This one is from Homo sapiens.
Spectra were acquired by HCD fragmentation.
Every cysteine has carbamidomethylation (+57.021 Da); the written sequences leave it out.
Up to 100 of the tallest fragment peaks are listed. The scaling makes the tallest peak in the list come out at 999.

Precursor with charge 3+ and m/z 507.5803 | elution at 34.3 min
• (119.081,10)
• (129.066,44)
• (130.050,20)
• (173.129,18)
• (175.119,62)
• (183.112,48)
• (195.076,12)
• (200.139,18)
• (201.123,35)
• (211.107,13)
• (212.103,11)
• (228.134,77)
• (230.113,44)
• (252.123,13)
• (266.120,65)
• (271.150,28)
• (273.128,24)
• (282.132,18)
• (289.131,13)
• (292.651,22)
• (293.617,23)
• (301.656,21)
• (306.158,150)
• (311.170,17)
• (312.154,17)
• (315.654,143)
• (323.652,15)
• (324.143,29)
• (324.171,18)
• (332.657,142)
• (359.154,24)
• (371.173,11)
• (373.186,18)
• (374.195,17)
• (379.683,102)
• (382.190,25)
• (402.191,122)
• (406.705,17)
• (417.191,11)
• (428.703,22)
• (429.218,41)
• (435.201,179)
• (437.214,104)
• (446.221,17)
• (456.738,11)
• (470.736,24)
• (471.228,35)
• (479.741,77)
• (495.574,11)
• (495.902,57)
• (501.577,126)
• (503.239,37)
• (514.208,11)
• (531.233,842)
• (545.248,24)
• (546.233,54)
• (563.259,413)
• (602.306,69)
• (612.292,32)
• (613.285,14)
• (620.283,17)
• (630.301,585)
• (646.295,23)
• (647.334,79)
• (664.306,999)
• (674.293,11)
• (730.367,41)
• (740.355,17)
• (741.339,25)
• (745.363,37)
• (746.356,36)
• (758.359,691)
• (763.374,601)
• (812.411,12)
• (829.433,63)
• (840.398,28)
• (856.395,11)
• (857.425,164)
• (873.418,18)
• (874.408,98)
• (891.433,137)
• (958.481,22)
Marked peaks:
173.129 → internal-VT-CO
175.119 → y1
183.112 → internal-VT-H2O
200.139 → internal-VQ-CO
201.123 → internal-VT
212.103 → internal-TQ-H2O
228.134 → internal-VQ
230.113 → internal-TQ
266.120 → b4²⁺
271.150 → b2
273.128 → y4-H2O²⁺
282.132 → y4²⁺
289.131 → y2-NH3
306.158 → y2
315.654 → b5²⁺
323.652 → y5-H2O²⁺
324.143 → y5-NH3²⁺
332.657 → y5²⁺
359.154 → internal-TQE
371.173 → b6-NH3²⁺
373.186 → y6-H2O²⁺
374.195 → a3
379.683 → b6²⁺
382.190 → y6²⁺
402.191 → b3
417.191 → y3-H2O
429.218 → b7²⁺
435.201 → y3
437.214 → y7-H2O²⁺
446.221 → y7²⁺
470.736 → b8-H2O²⁺
471.228 → b8-NH3²⁺
479.741 → b8²⁺
501.577 → p-H2O³⁺
503.239 → a4
514.208 → b4-NH3
531.233 → b4
545.248 → y4-H2O
546.233 → y4-NH3
563.259 → y4
602.306 → a5
612.292 → b5-H2O
630.301 → b5
646.295 → y5-H2O
664.306 → y5
730.367 → a6
740.355 → b6-H2O
741.339 → b6-NH3
745.363 → y6-H2O
758.359 → b6
763.374 → y6
829.433 → a7
840.398 → b7-NH3
857.425 → b7
873.418 → y7-H2O
874.408 → y7-NH3
891.433 → y7
958.481 → b8
Top hit: RNMEVQVTQEMR [0.99]
Elemental formula: C60H105N21O21S2
Calculated mass: 1519.7235 Da
Error: -2.9 ppm
Cleavages seen: 10 of 11
Protein match: C-Jun-amino-terminal kinase-interacting protein 3 (MAPK8IP3, Q9UPT6)
Position in protein: 315-326
Organism: Homo sapiens
Measured neutral mass: 1519.719 Da
Order not shown by the fragments: R1-N2